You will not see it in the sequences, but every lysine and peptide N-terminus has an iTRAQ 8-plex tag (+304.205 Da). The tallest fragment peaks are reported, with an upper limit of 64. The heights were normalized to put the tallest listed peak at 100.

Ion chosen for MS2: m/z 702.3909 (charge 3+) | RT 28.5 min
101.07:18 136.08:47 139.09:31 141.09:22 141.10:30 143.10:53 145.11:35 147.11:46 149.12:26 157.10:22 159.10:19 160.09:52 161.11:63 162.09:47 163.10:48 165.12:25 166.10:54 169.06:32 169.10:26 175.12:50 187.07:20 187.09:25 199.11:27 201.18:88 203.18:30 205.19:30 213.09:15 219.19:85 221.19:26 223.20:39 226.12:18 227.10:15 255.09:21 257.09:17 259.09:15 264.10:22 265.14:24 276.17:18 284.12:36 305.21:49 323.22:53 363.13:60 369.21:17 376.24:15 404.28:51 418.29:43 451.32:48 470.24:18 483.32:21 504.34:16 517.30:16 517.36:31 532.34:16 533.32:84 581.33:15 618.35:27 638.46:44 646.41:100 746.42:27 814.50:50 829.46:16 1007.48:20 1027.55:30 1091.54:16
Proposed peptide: VELPALSPTM[Oxidation]QTGTIAR
Match probability: 99%
Elemental formula: C84[13C]7H157N24[15N]O29S
Theoretical neutral mass: 2104.1505 Da
Precursor mass error: +0.2 ppm
Bond coverage: 8 of 16
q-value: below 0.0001
Measured neutral mass: 2104.151 Da
Residues whose order the peaks leave open: P4-A5, L6-S7, P8-M10, T12-A16
Assigned peaks:
mz,ion
175.12,y1
618.35,y6
746.42,y7
1091.54,y10
404.28,b1
533.32,b2
646.41,b3
814.50,b5
1027.55,y10-CH4SO
101.07,imm(Q)
305.21,whole tag

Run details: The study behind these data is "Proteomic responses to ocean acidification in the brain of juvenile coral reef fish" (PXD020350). The sample was prepared from Acanthochromis polyacanthus. Sample conditions: material: whole brain; time: juvenile, 5 weeks old; extract: protein, tryptic peptides, SCX fractionated; mixed channels: control and elevated CO2 (short-term, long-term, inter-generational) for sensitive and tolerant parental phenotypes. The peptides result from digestion with trypsin. Data acquired on Q Exactive HF.